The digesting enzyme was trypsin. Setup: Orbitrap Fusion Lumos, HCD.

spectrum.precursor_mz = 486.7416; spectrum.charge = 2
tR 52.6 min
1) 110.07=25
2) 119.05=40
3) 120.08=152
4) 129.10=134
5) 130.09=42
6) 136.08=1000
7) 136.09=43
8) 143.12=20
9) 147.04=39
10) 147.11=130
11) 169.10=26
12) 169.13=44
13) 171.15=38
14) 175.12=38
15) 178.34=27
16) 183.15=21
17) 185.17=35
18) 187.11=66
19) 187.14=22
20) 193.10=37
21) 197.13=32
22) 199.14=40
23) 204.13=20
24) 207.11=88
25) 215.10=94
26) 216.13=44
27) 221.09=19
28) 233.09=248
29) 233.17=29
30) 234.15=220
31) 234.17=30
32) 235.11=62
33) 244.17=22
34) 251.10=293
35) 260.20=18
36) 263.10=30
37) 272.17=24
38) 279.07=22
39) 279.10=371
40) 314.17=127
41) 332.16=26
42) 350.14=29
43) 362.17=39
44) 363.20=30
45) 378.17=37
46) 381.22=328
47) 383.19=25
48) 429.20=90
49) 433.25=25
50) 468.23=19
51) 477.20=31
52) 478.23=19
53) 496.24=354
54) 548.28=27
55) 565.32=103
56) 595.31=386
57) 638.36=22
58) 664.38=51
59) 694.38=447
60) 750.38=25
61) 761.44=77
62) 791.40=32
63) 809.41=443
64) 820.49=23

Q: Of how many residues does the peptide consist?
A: The peptide has 8 residues.

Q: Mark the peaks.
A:
120.08 imm F
129.10 y1-H2O
130.09 y1-NH3
136.08 imm Y
147.11 y1
171.15 internal VV-CO
187.11 internal DV-CO
199.14 internal VV
207.11 internal FS-CO
215.10 internal DV
216.13 y2-H2O
234.15 y2
235.11 internal FS
251.10 a2
263.10 internal DF
279.10 b2
314.17 internal DVV
350.14 internal DFS
362.17 internal VDF
363.20 y3-H2O
378.17 b3
381.22 y3
429.20 internal DVVD
478.23 precursor-NH3++
496.24 y4
595.31 y5
694.38 y6
791.40 y7-H2O
809.41 y7

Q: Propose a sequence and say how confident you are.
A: YDVVDFSK, secure